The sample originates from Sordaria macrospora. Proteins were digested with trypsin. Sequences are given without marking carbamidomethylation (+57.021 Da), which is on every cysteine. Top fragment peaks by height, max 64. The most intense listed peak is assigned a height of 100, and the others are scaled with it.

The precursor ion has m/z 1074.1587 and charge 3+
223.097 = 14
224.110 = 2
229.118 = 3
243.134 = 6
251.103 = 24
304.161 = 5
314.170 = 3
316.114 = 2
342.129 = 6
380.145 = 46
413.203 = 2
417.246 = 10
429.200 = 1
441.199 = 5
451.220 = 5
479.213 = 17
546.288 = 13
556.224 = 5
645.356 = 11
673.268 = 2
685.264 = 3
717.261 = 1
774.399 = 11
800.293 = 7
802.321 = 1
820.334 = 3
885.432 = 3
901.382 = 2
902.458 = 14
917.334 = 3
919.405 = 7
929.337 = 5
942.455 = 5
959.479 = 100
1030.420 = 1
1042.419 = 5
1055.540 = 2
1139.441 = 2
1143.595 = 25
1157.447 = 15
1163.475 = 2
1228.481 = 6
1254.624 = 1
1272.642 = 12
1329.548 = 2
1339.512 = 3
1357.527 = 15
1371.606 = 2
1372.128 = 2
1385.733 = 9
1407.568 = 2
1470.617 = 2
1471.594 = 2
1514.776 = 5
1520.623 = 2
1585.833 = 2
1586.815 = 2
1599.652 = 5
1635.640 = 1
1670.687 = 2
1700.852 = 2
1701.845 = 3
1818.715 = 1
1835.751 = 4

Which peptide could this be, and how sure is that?
SYEVPEDVDEDELDAELEALGQEVELER (very high)

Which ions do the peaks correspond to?
- 229.118: int(EV)
- 243.134: int(EL)
- 251.103: b2
- 304.161: y2
- 314.170: int(AEL)
- 316.114: int(DAE)
- 342.129: int(PED)
- 380.145: b3
- 417.246: y3
- 429.200: int(ELDA)
- 441.199: int(VPED)
- 451.220: a4
- 479.213: b4
- 546.288: y4
- 556.224: int(PEDVD)
- 645.356: y5
- 685.264: int(PEDVDE)
- 774.399: y6
- 802.321: b7-H2O
- 820.334: b7
- 885.432: y7-NH3
- 902.458: y7
- 919.405: b8
- 942.455: y8-NH3
- 959.479: y8
- 1055.540: y9-NH3
- 1143.595: y10
- 1163.475: b10
- 1254.624: y11-H2O
- 1272.642: y11
- 1385.733: y12
- 1514.776: y13
- 1520.623: b13
- 1635.640: b14

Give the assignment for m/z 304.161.
m/z 304.161 represents y2, namely the last 2 residues (ER), charge 1+.